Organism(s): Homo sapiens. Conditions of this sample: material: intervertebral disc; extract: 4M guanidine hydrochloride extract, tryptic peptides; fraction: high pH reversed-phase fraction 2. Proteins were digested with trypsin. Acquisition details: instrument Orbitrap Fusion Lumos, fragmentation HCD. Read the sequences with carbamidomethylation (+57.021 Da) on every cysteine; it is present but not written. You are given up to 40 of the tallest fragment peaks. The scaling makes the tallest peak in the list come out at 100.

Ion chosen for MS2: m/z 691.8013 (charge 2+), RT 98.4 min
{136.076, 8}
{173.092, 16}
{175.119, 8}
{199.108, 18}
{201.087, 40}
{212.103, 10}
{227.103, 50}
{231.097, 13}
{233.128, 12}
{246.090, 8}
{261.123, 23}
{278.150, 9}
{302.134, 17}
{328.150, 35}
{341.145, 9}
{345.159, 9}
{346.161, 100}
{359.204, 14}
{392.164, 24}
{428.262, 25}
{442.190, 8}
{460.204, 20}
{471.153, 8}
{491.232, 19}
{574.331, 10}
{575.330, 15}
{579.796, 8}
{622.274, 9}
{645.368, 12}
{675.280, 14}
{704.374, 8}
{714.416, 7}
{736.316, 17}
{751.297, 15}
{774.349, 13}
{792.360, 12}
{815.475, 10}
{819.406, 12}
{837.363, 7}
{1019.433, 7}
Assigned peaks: [(346.161, "y3"), (460.204, "y4"), (201.087, "b2"), (302.134, "b3"), (792.360, "b7"), (231.097, "y2-18"), (328.150, "y3-18"), (442.190, "y4-18"), (675.280, "b6-18"), (774.349, "b7-18"), (1019.433, "b9-18"), (173.092, "a2"), (199.108, "internal-TP"), (212.103, "internal-NP"), (227.103, "internal-PE"), (233.128, "internal-PY-28"), (246.090, "internal-MN"), (261.123, "internal-PY"), (341.145, "internal-NPE"), (345.159, "internal-VMN"), (392.164, "internal-PYM"), (491.232, "internal-PYMV"), (622.274, "internal-PYMVM"), (736.316, "internal-PYMVMN"), (136.076, "Y immonium")]
Top candidate: AETPYMVMNPET
Estimated confidence: 0.90
PTMs: none
Theoretical neutral mass: 1381.5894 Da
Mass error: -1.0 ppm
Bonds covered: 5 of 11
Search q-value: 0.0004
Measured neutral mass: 1381.588 Da